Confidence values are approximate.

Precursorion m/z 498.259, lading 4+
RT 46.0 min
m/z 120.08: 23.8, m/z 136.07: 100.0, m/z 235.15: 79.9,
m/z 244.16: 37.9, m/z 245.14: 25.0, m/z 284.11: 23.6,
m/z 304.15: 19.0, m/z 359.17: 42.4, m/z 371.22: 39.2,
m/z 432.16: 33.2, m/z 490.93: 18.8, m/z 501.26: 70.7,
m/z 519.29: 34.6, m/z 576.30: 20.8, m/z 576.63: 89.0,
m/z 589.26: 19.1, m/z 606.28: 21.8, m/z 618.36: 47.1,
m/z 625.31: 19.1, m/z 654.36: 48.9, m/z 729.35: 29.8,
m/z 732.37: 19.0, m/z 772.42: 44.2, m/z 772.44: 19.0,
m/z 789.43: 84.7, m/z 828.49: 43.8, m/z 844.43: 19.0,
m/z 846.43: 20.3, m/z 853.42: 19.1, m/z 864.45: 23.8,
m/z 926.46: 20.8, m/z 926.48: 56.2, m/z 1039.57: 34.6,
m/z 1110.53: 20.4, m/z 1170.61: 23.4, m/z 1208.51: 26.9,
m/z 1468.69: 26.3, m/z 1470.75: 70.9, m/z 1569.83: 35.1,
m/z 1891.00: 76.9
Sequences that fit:
- VYGTVYHMIHGNPFNLK	highly likely
Mods: none
Calculated monoisotopic mass: 1988.9931 Da
Backbone bonds with an ion: 8 of 16
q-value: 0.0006
Source protein: Glycine N-acyltransferase (Glyat, Q91XE0)
Position in protein: 28-44
Taxon: Mus musculus
Order not shown by the fragments: V1-Y2, G3-T4, Y6-H7, G11-N12, P13-K17
Assignments:
| m/z | ion |
|---|---|
| 136.07 | immonium Y |
| 576.63 | y15 3+ |
| 789.43 | y7 |
| 235.15 | a2 |
| 1470.75 | y12 |
| 926.48 | y8 |
| 618.36 | y5 |
| 772.42 | y7-NH3 |
| 1569.83 | y13 |
| 1039.57 | y9 |
| 120.08 | immonium F |
| 864.45 | y15 2+ |
| 1170.61 | y10 |

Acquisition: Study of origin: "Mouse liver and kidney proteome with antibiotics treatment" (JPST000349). The sample was sourced from Mus musculus. Digestion was done with trypsin. Acquisition instrument: TripleTOF 5600.